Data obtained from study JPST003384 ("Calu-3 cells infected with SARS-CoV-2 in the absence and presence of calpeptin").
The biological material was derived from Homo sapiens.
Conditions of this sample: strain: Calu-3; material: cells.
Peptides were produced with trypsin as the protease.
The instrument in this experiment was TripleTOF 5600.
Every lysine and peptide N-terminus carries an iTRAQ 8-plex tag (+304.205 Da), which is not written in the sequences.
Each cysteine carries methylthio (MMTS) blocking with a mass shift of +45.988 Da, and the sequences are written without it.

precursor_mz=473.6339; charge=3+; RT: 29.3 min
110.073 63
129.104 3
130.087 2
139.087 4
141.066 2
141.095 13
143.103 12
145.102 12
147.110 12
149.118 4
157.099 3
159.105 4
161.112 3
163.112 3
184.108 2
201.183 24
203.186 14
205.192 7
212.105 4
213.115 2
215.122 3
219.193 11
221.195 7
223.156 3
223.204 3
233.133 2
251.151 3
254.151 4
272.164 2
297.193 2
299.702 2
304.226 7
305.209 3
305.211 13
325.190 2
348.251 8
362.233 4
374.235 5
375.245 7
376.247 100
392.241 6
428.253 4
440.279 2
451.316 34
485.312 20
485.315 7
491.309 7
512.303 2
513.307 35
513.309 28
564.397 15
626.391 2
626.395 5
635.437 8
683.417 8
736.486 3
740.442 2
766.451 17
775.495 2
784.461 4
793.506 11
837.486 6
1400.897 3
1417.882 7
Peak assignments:
  376.25 b1
  110.07 immonium H
  451.32 y1
  513.31 b2
  766.45 b5-H2O
  564.40 y2
  305.21 tag ion
  793.51 y5
  683.42 b4
  348.25 a1
  635.44 y3
  485.32 a2
  837.49 b6-H2O
  784.46 b5
  428.25 b6^2
  736.49 y4
  251.15 int HL
  223.16 int HL-CO
  626.39 b3
  775.50 y5-H2O
ID: AHLGTALK
Reliability: 99%
Lower-ranked matches: none close
Chemical formula: C50[13C]14H111N17[15N]2O16; Theoretical neutral mass: 1417.8867 Da; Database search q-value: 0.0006; Protein: Small ribosomal subunit protein uS12 (RPS23, P62266); Taxon: Homo sapiens; Precursor neutral mass: 1417.880 Da